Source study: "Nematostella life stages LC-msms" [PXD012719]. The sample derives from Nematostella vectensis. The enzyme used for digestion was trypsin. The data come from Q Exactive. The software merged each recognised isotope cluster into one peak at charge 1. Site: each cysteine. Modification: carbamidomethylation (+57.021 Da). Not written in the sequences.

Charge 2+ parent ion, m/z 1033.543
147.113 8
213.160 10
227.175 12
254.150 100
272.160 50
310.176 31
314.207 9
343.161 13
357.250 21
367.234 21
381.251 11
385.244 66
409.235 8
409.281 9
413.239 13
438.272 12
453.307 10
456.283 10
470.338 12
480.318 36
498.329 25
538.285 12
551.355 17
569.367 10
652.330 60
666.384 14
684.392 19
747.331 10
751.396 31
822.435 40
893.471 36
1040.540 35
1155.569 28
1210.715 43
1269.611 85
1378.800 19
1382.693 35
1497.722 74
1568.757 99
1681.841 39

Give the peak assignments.
y1 = 147.11, y2 = 310.18, y4 = 538.29, y5 = 652.33, y6 = 751.40, y7 = 822.44, y8 = 893.47, y9 = 1040.54, y10 = 1155.57, y11 = 1269.61, y12 = 1382.69, y13 = 1497.72, y14 = 1568.76, y15 = 1681.84, b3 = 272.16, b4 = 385.24, b5 = 498.33, b6 = 569.37, b7 = 684.39, b3-H2O = 254.15, b4-H2O = 367.23, b5-H2O = 480.32, b6-H2O = 551.36, b7-H2O = 666.38, a4 = 357.25, internal-VL = 213.16, internal-LL = 227.18, internal-TVL = 314.21, internal-DIN = 343.16, internal-LLAD = 413.24

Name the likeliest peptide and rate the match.
1. ATVLLADINDFAAVNEVYK: 0.99

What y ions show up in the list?
y1, y2, y4, y5, y6, y7, y8, y9, y10, y11, y12, y13, y14 and y15.